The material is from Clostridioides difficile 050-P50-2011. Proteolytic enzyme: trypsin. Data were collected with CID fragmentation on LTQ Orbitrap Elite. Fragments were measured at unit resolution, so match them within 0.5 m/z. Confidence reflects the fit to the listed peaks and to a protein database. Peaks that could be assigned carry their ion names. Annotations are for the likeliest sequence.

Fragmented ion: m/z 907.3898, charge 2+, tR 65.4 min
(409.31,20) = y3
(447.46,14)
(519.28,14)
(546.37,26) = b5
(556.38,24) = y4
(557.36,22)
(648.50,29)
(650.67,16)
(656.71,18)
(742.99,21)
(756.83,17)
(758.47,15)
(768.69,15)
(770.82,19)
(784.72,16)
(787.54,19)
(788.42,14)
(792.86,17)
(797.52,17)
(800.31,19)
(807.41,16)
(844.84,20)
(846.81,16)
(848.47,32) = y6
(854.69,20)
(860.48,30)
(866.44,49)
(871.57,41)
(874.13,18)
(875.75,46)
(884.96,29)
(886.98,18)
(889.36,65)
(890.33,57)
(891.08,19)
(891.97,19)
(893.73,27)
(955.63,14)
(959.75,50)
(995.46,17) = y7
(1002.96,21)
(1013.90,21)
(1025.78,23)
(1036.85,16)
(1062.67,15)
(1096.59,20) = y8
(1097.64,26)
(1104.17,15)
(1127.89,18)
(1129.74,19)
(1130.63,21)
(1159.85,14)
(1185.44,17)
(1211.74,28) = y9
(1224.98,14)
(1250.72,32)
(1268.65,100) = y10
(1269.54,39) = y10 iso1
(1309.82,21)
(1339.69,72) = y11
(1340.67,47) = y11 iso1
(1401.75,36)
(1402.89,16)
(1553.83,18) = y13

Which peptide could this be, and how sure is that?
1) M(ox)IDVAGDTM(ox)YEFFSR - 99%